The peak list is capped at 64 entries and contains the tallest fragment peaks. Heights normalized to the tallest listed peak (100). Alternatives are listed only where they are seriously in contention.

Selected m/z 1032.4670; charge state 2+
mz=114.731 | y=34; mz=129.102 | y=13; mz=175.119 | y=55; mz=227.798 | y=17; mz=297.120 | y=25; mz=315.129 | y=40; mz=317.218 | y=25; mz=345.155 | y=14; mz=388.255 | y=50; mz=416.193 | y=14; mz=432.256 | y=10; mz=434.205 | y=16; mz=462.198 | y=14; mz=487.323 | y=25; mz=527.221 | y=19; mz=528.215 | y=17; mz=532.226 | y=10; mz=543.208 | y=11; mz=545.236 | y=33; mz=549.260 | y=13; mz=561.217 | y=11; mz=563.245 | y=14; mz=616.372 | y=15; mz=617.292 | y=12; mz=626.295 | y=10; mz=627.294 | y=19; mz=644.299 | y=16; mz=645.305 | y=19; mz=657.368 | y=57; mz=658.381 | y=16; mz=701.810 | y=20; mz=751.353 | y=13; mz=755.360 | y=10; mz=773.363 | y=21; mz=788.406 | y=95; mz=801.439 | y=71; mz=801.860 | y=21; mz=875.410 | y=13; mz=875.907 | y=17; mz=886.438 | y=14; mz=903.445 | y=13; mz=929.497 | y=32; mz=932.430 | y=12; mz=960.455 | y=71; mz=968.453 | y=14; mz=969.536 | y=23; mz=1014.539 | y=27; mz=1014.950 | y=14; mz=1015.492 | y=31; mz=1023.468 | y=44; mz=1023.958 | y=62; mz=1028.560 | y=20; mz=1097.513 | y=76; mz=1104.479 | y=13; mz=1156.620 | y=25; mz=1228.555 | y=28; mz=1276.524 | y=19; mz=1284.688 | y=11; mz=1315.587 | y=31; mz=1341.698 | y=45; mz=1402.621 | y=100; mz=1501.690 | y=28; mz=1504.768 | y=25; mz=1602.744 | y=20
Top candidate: EANFTVSSMHGDMPQKER
Conf.: firm
Formula: C85H134N26O30S2 | Explained intensity: 55% | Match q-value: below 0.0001 | Stretches of unproven order: E1-A2, G11-D12, P14-Q15, K16-E17
Peak identities: 175.12 (y_1) | 297.12 (b_3-H2O) | 315.13 (b_3) | 432.26 (y_3) | 434.21 (a_4) | 462.20 (b_4) | 545.24 (b_5-H2O) | 549.26 (y_9 2+) | 563.25 (b_5) | 644.30 (b_6-H2O) | 657.37 (y_5) | 701.81 (y_12 2+) | 751.35 (y_13 2+) | 788.41 (y_6) | 875.41 (y_15 2+) | 875.91 (y_15 2+ isotope) | 932.43 (y_16 2+) | 960.46 (y_8) | 1023.47 (prec-H2O 2+) | 1023.96 (prec-NH3 2+) | 1097.51 (y_9) | 1104.48 (b_10) | 1228.56 (y_10) | 1276.52 (b_12) | 1315.59 (y_11) | 1402.62 (y_12) | 1501.69 (y_13) | 1602.74 (y_14)

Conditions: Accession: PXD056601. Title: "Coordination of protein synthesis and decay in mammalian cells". The sample analysed here came from Mus musculus. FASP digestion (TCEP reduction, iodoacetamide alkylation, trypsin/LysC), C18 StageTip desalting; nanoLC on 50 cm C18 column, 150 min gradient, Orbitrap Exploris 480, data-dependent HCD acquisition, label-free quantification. Protease: trypsin. Spectra were acquired by HCD fragmentation; the instrument was Orbitrap Exploris 480.